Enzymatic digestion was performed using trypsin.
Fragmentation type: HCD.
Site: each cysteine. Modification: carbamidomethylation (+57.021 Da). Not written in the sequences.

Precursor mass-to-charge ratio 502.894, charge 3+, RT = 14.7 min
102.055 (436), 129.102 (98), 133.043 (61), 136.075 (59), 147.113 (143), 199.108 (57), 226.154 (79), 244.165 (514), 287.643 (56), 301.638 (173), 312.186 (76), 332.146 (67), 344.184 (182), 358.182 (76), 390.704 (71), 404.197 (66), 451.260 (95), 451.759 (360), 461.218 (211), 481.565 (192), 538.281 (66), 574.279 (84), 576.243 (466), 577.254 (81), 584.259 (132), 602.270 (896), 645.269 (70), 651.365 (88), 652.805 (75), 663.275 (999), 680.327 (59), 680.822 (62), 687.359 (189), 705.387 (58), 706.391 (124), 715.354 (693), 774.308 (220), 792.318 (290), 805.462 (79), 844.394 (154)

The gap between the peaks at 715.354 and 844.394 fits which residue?
A residue mass of 129.043, that of glutamate (E), matches the observed gap of 129.040.

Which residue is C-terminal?
K, that is, lysine.

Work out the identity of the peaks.
102.055 → immonium E
129.102 → y1-H2O
133.043 → immonium C(cam)
147.113 → y1
226.154 → y2-H2O
244.165 → y2
301.638 → b6++
332.146 → y6++
358.182 → b7++
404.197 → y3
461.218 → y4
574.279 → a6
576.243 → y5
584.259 → b6-H2O
602.270 → b6
645.269 → y6-H2O
663.275 → y6
680.327 → y13++
680.822 → y13++ 13C
687.359 → a7
715.354 → b7
774.308 → y7-H2O
792.318 → y7
844.394 → b8

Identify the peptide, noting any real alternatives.
M(ox)PRGGSLESDGCPK (confidence 0.99)

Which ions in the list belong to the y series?
y1, y2, y3, y4, y5, y6, y7 and y13.

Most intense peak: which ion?
The ion y6 accounts for m/z 663.275: the last 6 residues (SDGCPK), charge 1+.

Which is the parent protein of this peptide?
Methyl-CpG-binding protein 2 (MECP2, P51608), residues 418 to 431.

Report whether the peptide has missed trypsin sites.
Yes; the enzyme missed 1, after R3.